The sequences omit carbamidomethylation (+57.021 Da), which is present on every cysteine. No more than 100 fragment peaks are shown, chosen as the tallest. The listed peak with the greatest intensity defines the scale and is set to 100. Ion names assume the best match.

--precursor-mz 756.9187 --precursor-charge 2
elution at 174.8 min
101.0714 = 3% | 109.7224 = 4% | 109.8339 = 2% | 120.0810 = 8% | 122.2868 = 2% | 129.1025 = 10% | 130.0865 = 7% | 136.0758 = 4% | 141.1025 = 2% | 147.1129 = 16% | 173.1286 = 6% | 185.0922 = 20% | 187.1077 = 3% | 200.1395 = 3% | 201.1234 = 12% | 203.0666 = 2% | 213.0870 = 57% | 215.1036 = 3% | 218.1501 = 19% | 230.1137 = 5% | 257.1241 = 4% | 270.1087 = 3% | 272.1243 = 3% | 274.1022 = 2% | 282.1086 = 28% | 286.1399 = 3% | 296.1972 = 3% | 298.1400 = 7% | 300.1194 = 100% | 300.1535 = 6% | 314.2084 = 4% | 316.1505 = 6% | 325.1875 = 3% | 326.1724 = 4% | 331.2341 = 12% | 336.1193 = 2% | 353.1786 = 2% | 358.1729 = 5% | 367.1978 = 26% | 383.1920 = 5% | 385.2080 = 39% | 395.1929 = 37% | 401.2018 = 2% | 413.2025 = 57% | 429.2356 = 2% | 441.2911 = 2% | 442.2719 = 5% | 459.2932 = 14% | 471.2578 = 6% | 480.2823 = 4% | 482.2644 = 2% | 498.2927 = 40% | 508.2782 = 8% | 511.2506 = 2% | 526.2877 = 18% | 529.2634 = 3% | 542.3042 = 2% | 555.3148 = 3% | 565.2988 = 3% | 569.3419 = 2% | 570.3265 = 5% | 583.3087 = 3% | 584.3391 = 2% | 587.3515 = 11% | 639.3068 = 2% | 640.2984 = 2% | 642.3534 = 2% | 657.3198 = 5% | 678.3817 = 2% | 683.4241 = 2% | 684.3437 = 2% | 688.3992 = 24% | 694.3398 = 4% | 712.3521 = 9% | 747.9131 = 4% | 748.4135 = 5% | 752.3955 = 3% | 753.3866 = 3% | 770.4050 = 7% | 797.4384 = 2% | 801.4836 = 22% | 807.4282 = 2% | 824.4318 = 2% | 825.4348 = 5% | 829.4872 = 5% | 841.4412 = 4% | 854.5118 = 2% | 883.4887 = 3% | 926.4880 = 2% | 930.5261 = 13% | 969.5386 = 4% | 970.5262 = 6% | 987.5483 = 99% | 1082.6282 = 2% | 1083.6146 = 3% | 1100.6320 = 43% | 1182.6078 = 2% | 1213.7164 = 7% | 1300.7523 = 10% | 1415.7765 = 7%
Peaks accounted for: [(147.1129, "y1+"), (218.1501, "y2+"), (331.2341, "y3+"), (459.2932, "y4+"), (587.3515, "y5+"), (688.3992, "y6+"), (801.4836, "y7+"), (930.5261, "y8+"), (987.5483, "y9+"), (1100.6320, "y10+"), (1213.7164, "y11+"), (1300.7523, "y12+"), (1415.7765, "y13+"), (213.0870, "b2+"), (300.1194, "b3+"), (413.2025, "b4+"), (526.2877, "b5+"), (583.3087, "b6+"), (712.3521, "b7+"), (825.4348, "b8+"), (926.4880, "b9+"), (1182.6078, "b11+"), (129.1025, "y1-H2O+"), (130.0865, "y1-NH3+"), (200.1395, "y2-H2O+"), (201.1234, "y2-NH3+"), (314.2084, "y3-NH3+"), (570.3265, "y5-NH3+"), (969.5386, "y9-H2O+"), (970.5262, "y9-NH3+"), (1082.6282, "y10-H2O+"), (1083.6146, "y10-NH3+"), (542.3042, "y10-NH3++"), (282.1086, "b3-H2O+"), (395.1929, "b4-H2O+"), (508.2782, "b5-H2O+"), (565.2988, "b6-H2O+"), (694.3398, "b7-H2O+"), (807.4282, "b8-H2O+"), (185.0922, "a2+"), (272.1243, "a3+"), (385.2080, "a4+"), (498.2927, "a5+"), (555.3148, "a6+"), (797.4384, "a8+"), (747.9131, "p-H2O++"), (203.0666, "int DS"), (230.1137, "int TQ"), (257.1241, "int QQ"), (298.1400, "int DSL-H2O"), (300.1535, "int LGE"), (316.1505, "int DSL"), (358.1729, "int TQQ"), (401.2018, "int GELT"), (429.2356, "int DSLL"), (471.2578, "int LTQQ"), (101.0714, "Imm-Q"), (748.4135, "p-H2O++ isotope")]
Top hit: PDSLLGELTQQLAK
Estimated confidence: confident, 99%
Other candidates: nothing close
Calculated monoisotopic mass: 1511.8195 Da; Precursor mass error: +2.2 ppm; Intensity explained: 84%; Source protein: Macrophage migration inhibitory factor (MIF, Q02960); Neutral mass: 1511.823 Da; Termini: one end was not made by the enzyme

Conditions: Experimental condition: organism: Gallus gallus; fraction: high-pH fraction 7. Proteins were subjected to digestion with trypsin. Fragmentation by HCD; spectra measured on Q Exactive.